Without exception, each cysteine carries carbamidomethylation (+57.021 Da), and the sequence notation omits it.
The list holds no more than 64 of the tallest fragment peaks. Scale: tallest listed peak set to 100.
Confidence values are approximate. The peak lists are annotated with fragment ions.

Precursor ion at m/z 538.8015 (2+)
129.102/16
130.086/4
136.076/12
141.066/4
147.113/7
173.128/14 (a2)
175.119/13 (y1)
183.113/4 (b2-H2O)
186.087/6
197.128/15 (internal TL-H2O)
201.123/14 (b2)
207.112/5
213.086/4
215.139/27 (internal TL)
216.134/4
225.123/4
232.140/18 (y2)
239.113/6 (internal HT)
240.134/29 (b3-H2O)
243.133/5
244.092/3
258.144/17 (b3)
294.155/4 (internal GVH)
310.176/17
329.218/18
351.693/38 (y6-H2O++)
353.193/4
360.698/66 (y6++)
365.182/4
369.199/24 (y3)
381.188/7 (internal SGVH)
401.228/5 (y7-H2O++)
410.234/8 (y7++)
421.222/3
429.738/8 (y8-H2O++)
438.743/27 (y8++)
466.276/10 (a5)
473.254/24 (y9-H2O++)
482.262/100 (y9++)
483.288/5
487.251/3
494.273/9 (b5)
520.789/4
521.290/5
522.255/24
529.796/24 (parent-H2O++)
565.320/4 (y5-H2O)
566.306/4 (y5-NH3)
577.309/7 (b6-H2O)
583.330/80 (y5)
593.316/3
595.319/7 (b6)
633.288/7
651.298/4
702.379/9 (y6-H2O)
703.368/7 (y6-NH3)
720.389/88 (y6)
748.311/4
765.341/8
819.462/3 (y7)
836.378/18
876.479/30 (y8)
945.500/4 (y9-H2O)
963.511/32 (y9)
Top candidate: ISGVHTLHGR (99%)
Modified residues: none
Chemical formula: C46H77N17O13
Share of listed intensity explained: 79%
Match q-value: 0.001

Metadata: Conditions of this sample: organism: Metallosphaera javensis; material: whole cells; treatment: none (host monoculture). Digest: trypsin. Fragmentation: HCD; instrument: Orbitrap Exploris 480.